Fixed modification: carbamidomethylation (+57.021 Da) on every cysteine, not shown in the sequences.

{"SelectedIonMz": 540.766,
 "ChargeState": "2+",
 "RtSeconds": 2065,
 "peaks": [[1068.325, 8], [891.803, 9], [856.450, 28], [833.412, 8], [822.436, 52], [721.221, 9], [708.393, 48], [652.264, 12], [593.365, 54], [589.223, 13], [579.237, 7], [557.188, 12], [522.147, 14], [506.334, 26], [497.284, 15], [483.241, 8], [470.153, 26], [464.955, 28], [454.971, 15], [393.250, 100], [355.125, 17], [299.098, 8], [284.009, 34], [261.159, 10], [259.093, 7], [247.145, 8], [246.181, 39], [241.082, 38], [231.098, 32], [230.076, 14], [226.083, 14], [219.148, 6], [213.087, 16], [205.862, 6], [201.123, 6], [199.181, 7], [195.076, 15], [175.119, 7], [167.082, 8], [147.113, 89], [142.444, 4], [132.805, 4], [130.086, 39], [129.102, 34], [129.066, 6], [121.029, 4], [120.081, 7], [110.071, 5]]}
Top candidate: EENDSIFVK, 99%
PTMs: none
Elemental formula: C47H73N11O18
Theoretical neutral mass: 1079.5135 Da
Matched intensity: 68%
Backbone bonds with an ion: 7 of 8
Protein match: Fanconi anemia group D2 protein (FANCD2, Q9BXW9)
Position in protein: 42-50
Species: Homo sapiens
Observed mass: 1079.517 Da
Order not shown by the fragments: none
Fragment assignments:
120.081 → F immonium
129.102 → y1-H2O+
130.086 → y1-NH3+
147.113 → y1+
201.123 → internal SI
219.148 → internal FV-CO
230.076 → internal ND
231.098 → a2+
241.082 → b2-H2O+
246.181 → y2+
247.145 → internal FV
259.093 → b2+
261.159 → internal IF
355.125 → b3-H2O+
393.250 → y3+
470.153 → b4-H2O+
506.334 → y4+
557.188 → b5-H2O+
593.365 → y5+
708.393 → y6+
822.436 → y7+

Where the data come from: In terms of species, the sample is from Homo sapiens. Peptide fragmentation: HCD.